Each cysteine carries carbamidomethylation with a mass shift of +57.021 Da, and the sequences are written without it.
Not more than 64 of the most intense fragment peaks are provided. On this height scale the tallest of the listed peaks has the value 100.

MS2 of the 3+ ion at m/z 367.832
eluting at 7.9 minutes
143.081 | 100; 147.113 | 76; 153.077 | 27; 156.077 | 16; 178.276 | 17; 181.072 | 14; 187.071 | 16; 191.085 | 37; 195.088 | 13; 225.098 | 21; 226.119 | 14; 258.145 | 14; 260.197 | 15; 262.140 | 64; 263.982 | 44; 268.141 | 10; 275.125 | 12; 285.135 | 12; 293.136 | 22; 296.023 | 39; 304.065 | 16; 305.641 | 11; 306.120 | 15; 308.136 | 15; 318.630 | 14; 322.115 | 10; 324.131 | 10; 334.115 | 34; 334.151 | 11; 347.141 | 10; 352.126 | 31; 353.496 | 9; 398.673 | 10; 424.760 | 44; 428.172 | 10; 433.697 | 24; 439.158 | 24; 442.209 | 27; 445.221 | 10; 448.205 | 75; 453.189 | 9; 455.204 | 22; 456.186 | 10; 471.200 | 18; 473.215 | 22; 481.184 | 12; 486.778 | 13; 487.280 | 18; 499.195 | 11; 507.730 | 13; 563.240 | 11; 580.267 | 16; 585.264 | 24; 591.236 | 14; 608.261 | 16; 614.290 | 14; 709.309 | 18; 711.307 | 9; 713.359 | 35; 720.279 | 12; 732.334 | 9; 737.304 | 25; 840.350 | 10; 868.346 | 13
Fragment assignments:
y1	147.113
a2	191.085
y6++	442.209
y6-NH3++	433.697
y2-H2O	258.145
y7++	507.730
b3	347.141
Top candidate: SMQRCYEK
Confidence: fairly high
Competing matches: -
Modified residues: only the fixed ones; Molecular formula: C44H72N14O15S2; Theoretical neutral mass: 1100.4743 Da; Intensity explained: 15%; Backbone bonds with an ion: 4 of 7; Source protein: Uveal autoantigen with coiled-coil domains and ankyrin repeats (UACA, Q9BZF9); Taxon: Homo sapiens

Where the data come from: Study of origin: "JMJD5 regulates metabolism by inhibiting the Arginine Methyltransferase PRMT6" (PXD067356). The study's record names Homo sapiens and Mus musculus. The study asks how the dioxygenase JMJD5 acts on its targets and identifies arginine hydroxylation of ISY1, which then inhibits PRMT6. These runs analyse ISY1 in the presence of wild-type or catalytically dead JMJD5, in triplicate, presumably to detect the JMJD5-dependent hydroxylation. Experimental condition: genotype: JMJD5 wild type. Protein digestion was performed with trypsin. MS/MS on Orbitrap Fusion Lumos, fragmentation by HCD.